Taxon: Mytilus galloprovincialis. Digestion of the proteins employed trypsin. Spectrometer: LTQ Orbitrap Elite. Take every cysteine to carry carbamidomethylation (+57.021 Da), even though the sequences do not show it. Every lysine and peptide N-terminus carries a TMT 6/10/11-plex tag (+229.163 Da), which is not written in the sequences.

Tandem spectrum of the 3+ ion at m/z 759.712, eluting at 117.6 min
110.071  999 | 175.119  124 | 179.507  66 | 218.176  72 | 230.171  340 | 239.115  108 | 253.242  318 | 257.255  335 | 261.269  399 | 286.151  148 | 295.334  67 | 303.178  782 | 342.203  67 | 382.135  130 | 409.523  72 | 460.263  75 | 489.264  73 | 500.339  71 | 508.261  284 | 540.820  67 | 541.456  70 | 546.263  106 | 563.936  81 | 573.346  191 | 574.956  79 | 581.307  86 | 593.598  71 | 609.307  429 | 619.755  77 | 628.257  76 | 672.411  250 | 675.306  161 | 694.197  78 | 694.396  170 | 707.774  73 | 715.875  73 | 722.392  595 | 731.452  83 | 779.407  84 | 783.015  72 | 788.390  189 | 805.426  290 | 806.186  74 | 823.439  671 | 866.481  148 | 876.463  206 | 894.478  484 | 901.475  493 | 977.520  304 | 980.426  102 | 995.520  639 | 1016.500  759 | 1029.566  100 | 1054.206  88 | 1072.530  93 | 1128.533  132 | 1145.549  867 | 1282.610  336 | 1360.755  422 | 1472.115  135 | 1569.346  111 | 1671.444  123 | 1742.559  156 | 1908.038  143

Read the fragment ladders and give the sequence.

The precursor ion at m/z 759.712 carries charge 3+, so its neutral mass is 2276.114 Da.

The y ladder begins at 19.018 (water plus a proton) and is read from the C-terminus:
y1 175.119: +156.101 = R
y2 303.178: +128.059 = Q
y4 546.263: +243.085 = a gap that could be D + Q, or E + N, or G + W
y5 675.306: +129.043 = E
y6 788.390: +113.084 = L/I
y7 901.475: +113.085 = L/I
y8 1016.500: +115.025 = D
y9 1145.549: +129.049 = E
y10 1282.610: +137.061 = H
What is left from the last y ion to MH+: 994.51 = a stretch of undetermined residues

Start at 1.007 (a proton) and follow the b series from the N-terminus:
b2 508.261: +507.254 = a gap that could be D + Y, or F + M, or M + M(+15.99), after taking off the terminal +229.16
b3 609.307: +101.046 = T
b4 722.392: +113.085 = L/I
b5 823.439: +101.047 = T
b6 894.478: +71.039 = A
b7 995.520: +101.042 = T

So far the sequence reads <gap 507.254>TLTATHEDLLE<gap 243.085>QR, with masses in place of the unread parts. Read L as L or I.

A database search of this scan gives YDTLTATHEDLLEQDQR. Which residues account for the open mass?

507.254 = [TMT6plex]-YD (calculated 507.253)
243.085 = QD (calculated 243.086)
Total: 2276.112 Da calculated, 2276.114 Da from the precursor.

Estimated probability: 0.99
Assigned peaks:
mz,ion
110.071,immonium H
175.119,y1
230.171,intact tag
239.115,internal-TH
286.151,y2-NH3
303.178,y2
342.203,internal-DLL
382.135,internal-HED
508.261,b2
546.263,y4
581.307,a3
609.307,b3
675.306,y5
694.396,a4
722.392,b4
788.390,y6
805.426,b5-H2O
823.439,b5
866.481,a6
876.463,b6-H2O
894.478,b6
901.475,y7
977.520,b7-H2O
995.520,b7
1016.500,y8
1145.549,y9
1282.610,y10